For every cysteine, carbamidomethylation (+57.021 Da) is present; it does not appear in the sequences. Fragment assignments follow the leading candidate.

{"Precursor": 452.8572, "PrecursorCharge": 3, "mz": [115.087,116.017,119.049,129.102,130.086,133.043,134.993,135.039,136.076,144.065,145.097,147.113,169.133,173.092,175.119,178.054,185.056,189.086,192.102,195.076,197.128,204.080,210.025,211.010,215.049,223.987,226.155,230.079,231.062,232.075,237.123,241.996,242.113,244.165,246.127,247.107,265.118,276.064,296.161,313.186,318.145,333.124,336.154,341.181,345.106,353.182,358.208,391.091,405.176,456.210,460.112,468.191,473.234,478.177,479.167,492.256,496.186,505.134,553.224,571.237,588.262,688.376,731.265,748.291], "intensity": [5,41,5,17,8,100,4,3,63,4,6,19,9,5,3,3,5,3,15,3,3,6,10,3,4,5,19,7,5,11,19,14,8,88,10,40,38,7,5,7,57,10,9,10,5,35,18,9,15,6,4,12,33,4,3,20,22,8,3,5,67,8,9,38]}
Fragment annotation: 129.102 -> y1-H2O+, 130.086 -> y1-NH3+, 133.043 -> C(cam) immonium, 136.076 -> Y immonium, 145.097 -> internal-TA-CO, 147.113 -> y1+, 173.092 -> internal-TA, 204.080 -> internal-AC-CO, 226.155 -> y2-H2O+, 230.079 -> internal-DN, 231.062 -> internal-DD, 232.075 -> internal-AC, 237.123 -> y4++, 244.165 -> y2+, 247.107 -> b2-H2O+, 265.118 -> b2+, 276.064 -> internal-CD, 318.145 -> b3-H2O+, 333.124 -> internal-TAC, 336.154 -> b3+, 341.181 -> y3-NH3+, 345.106 -> internal-DDN, 358.208 -> y3+, 391.091 -> internal-CDD, 456.210 -> y4-NH3+, 468.191 -> a4+, 473.234 -> y4+, 478.177 -> b4-H2O+, 496.186 -> b4+, 505.134 -> internal-CDDN, 571.237 -> y5-NH3+, 588.262 -> y5+, 731.265 -> y6-NH3+, 748.291 -> y6+
Match: YTACLCDDNPK, 99%
PTMs: only the fixed ones | Elemental formula: C55H85N15O21S2 | Monoisotopic mass: 1355.5486 Da | Precursor error: +0.9 ppm | Share of listed intensity explained: 75% | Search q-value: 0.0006 | Source protein: Prolactin-inducible protein (PIP, P12273) | Organism: Homo sapiens | Order not shown by the fragments: Y1-T2

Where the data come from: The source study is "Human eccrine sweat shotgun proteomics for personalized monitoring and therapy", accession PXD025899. The sample was obtained from Homo sapiens. Sample conditions: material: eccrine sweat; clinical group: healthy. The protease used was trypsin. Data were collected on Q Exactive Plus. Charge deconvolution was applied to those fragments whose charge was readable.